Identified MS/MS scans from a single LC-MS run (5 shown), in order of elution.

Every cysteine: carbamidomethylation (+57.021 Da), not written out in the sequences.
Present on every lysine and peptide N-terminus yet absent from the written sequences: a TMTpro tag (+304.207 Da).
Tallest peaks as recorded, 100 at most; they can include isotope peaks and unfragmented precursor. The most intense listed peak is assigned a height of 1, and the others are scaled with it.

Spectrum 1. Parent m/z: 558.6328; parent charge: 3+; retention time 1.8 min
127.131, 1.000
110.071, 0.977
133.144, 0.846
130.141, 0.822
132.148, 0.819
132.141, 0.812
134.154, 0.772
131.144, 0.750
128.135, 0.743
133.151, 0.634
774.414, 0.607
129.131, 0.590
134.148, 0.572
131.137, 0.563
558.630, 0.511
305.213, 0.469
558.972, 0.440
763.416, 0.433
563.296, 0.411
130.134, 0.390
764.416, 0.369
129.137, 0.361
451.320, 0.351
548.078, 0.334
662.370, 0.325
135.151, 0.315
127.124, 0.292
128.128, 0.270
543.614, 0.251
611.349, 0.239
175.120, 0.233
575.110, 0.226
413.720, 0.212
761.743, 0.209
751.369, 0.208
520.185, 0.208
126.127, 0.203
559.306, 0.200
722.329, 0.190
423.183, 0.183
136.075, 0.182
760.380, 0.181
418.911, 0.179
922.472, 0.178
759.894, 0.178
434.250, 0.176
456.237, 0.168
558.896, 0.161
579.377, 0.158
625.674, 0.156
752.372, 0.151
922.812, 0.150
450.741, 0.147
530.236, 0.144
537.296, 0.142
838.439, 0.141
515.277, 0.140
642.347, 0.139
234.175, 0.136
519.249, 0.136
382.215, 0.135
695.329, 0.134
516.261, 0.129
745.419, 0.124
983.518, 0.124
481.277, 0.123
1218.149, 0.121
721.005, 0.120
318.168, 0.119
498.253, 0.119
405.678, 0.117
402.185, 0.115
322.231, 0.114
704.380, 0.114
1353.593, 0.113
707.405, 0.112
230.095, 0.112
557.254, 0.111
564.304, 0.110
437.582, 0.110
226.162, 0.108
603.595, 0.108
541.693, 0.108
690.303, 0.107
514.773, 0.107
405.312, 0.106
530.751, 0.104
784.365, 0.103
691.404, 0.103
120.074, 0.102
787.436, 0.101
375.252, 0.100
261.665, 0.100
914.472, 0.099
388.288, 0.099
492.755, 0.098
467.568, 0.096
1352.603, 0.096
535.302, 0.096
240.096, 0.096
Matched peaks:
mz,ion
110.07,H immonium
126.13,reporter
127.12,reporter
127.13,reporter
128.13,reporter
128.14,reporter
129.13,reporter
129.14,reporter
130.13,reporter
130.14,reporter
131.14,reporter
131.14,reporter
132.14,reporter
132.15,reporter
133.14,reporter
133.15,reporter
134.15,reporter
134.15,reporter
135.15,reporter
136.08,Y immonium
226.16,y1++
305.21,cleaved tag
434.25,b1+
450.74,b5++
451.32,y1+
456.24,y4++
498.25,y5-NH3++
535.30,a2+
558.63,parent+++
563.30,b2+
564.30,b2+ 13C
611.35,y2+
662.37,b3+
745.42,b4-H2O+
763.42,b4+
764.42,b4+ 13C
774.41,y3+
Peptide: EEVTHYCK
Probability: 99%
Modified residues: only the fixed ones
Molecular formula: C61[13C]14H118N14[15N]4O22S
Protein match: Tripartite motif-containing protein 46 (TRIM46, Q7Z4K8)
Protein's organism: Homo sapiens

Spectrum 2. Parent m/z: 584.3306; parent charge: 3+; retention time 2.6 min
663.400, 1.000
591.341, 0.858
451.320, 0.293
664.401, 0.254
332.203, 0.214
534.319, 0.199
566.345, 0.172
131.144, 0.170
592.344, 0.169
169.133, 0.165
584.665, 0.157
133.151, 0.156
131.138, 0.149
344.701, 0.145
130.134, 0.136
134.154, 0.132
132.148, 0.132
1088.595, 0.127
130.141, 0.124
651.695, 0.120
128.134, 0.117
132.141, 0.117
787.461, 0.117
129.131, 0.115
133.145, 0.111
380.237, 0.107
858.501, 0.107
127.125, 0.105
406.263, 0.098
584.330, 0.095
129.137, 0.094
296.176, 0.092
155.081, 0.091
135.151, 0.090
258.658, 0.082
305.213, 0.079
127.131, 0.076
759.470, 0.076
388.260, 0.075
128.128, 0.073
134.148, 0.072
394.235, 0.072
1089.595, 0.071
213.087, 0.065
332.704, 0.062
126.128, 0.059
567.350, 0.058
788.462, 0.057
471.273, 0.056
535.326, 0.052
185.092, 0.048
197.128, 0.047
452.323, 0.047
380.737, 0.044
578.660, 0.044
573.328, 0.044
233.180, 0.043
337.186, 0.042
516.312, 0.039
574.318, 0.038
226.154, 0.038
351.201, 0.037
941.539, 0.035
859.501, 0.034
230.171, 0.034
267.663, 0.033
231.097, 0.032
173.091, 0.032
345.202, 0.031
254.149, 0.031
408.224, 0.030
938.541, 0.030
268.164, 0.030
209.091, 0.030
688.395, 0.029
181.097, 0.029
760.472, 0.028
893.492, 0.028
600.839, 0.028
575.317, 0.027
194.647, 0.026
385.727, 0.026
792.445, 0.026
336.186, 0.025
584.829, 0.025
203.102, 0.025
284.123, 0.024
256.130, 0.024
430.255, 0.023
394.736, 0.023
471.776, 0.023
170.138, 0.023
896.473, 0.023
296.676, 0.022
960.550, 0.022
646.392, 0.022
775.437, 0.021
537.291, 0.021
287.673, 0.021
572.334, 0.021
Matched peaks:
mz,ion
126.13,reporter
127.13,reporter
127.13,reporter
128.13,reporter
128.13,reporter
129.13,reporter
129.14,reporter
130.13,reporter
130.14,reporter
131.14,reporter
131.14,reporter
132.14,reporter
132.15,reporter
133.15,reporter
133.15,reporter
134.15,reporter
134.15,reporter
135.15,reporter
155.08,internal GP
169.13,internal PV-CO
170.14,internal PV-CO 13C
173.09,internal AT
185.09,internal PD-CO
197.13,internal PV
203.10,internal TE-CO
213.09,internal PD
231.10,internal TE
254.15,internal GPV
268.16,internal PVA
305.21,cleaved tag
332.20,y3++
332.70,y3++ 13C
406.26,b1+
451.32,y1+
452.32,y1+ 13C
516.31,b2-H2O+
534.32,b2+
535.33,b2+ 13C
566.35,y2+
567.35,y2+ 13C
573.33,b3-H2O+
574.32,b3-NH3+
575.32,b3-NH3+ 13C
578.66,parent-NH3+++
584.33,parent+++
584.67,parent+++ 13C
591.34,b3+
592.34,b3+ 13C
663.40,y3+
664.40,y3+ 13C
688.40,b4+
759.47,a5+
760.47,a5+ 13C
787.46,b5+
788.46,b5+ 13C
792.45,y4+
858.50,b6+
859.50,b6+ 13C
893.49,y5+
941.54,b7-H2O+
1088.60,b8+
1089.60,b8+ 13C
Peptide: TQGPVATEPDK
Probability: 99%
Modified residues: only the fixed ones
Molecular formula: C64[13C]14H129N15[15N]4O25
Protein match: Microtubule-associated protein 6 (MAP6, Q96JE9)
Protein's organism: Homo sapiens

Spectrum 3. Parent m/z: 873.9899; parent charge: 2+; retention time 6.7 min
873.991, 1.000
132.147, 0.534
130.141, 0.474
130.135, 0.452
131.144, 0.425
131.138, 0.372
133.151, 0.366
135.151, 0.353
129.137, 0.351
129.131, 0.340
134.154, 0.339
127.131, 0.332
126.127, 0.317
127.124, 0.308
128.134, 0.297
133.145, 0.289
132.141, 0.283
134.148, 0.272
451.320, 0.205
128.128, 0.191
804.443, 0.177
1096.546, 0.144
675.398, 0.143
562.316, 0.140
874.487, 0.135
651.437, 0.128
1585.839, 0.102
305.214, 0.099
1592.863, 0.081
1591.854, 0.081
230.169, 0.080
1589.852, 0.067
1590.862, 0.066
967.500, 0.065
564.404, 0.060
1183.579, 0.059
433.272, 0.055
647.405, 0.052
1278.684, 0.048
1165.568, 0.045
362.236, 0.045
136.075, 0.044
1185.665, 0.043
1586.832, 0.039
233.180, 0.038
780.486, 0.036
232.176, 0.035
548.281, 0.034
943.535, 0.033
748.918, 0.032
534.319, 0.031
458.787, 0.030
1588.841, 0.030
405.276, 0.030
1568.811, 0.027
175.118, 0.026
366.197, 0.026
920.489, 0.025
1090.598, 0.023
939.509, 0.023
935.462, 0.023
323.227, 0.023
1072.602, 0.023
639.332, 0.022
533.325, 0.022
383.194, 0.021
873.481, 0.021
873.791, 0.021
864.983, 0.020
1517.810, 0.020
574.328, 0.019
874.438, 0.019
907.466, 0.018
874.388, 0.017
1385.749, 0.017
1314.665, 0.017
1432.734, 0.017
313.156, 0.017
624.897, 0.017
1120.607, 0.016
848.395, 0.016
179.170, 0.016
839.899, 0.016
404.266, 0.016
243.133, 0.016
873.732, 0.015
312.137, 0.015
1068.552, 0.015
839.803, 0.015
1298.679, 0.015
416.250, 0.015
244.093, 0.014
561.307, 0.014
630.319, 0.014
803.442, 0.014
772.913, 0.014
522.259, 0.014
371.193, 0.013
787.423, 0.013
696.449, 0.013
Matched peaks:
mz,ion
126.13,reporter
127.12,reporter
127.13,reporter
128.13,reporter
128.13,reporter
129.13,reporter
129.14,reporter
130.14,reporter
130.14,reporter
131.14,reporter
131.14,reporter
132.14,reporter
132.15,reporter
133.15,reporter
133.15,reporter
134.15,reporter
134.15,reporter
135.15,reporter
136.08,Y immonium
243.13,internal EL
305.21,cleaved tag
362.24,b1+
405.28,a2+
433.27,b2+
451.32,y1+
534.32,a3+
562.32,b3+
564.40,y2+
647.41,a4+
651.44,y3+
675.40,b4+
780.49,y4+
804.44,b5+
864.98,parent-H2O++
873.99,parent++
874.49,parent++ 13C
939.51,a6+
943.54,y5+
967.50,b6+
1068.55,a7+
1096.55,b7+
1165.57,b8-H2O+
1183.58,b8+
1185.67,y7+
1385.75,y9+
Peptide: GAELEYESLK
Probability: 99%
Modified residues: only the fixed ones
Molecular formula: C66[13C]14H129N13[15N]4O25
Protein match: Unconventional myosin-Va (MYO5A, Q9Y4I1)
Protein's organism: Homo sapiens

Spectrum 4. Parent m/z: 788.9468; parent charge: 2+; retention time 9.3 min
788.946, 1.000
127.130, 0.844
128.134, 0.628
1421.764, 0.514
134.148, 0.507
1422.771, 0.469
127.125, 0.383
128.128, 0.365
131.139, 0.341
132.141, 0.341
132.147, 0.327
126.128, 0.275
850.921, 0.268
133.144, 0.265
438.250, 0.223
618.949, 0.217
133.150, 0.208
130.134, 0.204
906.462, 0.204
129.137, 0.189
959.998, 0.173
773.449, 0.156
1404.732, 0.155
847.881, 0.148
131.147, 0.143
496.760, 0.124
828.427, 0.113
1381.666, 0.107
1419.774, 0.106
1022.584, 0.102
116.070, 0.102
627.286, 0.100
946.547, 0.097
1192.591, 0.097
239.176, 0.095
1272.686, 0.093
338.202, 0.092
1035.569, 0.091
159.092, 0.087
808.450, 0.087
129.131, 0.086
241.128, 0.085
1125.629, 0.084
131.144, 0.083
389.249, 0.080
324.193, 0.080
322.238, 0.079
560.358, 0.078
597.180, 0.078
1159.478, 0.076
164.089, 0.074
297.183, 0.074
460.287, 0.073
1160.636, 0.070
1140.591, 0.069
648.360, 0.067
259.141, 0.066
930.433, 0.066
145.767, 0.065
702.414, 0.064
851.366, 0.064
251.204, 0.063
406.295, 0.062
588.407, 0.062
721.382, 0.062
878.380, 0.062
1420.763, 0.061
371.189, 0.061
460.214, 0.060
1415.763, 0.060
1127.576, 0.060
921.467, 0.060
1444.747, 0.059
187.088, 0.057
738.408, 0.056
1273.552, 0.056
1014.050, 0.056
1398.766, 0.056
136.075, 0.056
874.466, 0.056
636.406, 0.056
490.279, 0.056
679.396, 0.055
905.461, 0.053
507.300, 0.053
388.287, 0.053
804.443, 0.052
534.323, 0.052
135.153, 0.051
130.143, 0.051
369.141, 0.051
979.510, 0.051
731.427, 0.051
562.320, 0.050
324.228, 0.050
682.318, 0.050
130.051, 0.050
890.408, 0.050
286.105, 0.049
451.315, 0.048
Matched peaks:
mz,ion
126.13,reporter
127.13,reporter
127.13,reporter
128.13,reporter
128.13,reporter
129.13,reporter
129.14,reporter
130.13,reporter
130.14,reporter
131.14,reporter
131.14,reporter
131.15,reporter
132.14,reporter
132.15,reporter
133.14,reporter
133.15,reporter
134.15,reporter
135.15,reporter
259.14,y2-NH3+
389.25,y3+
534.32,a2+
562.32,b2+
702.41,y6+
773.45,y7+
788.95,parent++
804.44,b4+
1125.63,y10-H2O+
Peptide: EQLEAALELTR
Probability: 90%
Modified residues: only the fixed ones
Molecular formula: C62[13C]7H118N16[15N]2O23
Protein match: Pleckstrin homology domain-containing family A member 4 (PLEKHA4, Q9H4M7)
Protein's organism: Homo sapiens

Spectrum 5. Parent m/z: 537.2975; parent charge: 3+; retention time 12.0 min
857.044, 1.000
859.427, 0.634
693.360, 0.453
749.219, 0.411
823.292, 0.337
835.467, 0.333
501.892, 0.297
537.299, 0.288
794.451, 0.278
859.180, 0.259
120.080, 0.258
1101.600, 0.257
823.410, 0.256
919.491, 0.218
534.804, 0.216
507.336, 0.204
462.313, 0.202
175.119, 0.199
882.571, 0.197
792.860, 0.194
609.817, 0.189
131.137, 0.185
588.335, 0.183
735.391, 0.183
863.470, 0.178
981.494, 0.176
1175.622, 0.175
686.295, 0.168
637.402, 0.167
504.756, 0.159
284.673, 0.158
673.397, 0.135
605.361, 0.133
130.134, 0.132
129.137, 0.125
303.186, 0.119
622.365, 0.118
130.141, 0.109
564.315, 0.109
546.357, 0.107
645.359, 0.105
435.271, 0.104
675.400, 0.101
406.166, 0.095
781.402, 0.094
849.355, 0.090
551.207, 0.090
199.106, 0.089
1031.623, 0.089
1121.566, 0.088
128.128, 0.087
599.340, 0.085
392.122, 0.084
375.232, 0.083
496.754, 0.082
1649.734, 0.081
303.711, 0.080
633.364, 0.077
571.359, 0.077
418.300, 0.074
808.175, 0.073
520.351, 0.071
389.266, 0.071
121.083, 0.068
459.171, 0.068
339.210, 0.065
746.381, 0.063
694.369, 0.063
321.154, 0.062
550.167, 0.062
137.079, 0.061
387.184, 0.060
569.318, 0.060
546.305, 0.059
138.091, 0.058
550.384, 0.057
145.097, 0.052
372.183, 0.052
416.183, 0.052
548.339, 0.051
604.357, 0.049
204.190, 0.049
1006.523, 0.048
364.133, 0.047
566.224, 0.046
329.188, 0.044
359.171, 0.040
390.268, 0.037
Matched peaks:
mz,ion
120.08,F immonium
121.08,F immonium 13C
128.13,reporter
129.14,reporter
130.13,reporter
130.14,reporter
131.14,reporter
175.12,y1+
418.30,b1+
435.27,y3+
537.30,parent+++
546.31,y4-H2O+
564.32,y4+
604.36,b3+
675.40,b4+
693.36,y5+
694.37,y5+ 13C
1006.52,y8+
1175.62,b8+
Peptide: LEGAEIEEFLR
Probability: 90%
Modified residues: only the fixed ones
Molecular formula: C66[13C]7H117N15[15N]2O23
Protein match: 1-phosphatidylinositol 4,5-bisphosphate phosphodiesterase delta-3 (PLCD3, Q8N3E9)
Protein's organism: Homo sapiens

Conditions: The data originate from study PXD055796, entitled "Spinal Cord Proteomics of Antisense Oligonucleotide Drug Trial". Species: Homo sapiens. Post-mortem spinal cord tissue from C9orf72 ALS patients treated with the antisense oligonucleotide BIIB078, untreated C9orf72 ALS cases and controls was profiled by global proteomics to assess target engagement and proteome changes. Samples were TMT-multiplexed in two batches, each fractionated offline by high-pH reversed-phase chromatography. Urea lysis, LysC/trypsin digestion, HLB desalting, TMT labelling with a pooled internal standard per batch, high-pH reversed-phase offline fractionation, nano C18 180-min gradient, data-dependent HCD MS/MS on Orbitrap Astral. Conditions of this sample: run type: fraction series; material: spinal cord tissue; extract: high-pH reversed-phase peptide fraction; fraction: 62. The proteins had been digested by trypsin. Precursors were fragmented using HCD; instrument: Orbitrap Astral.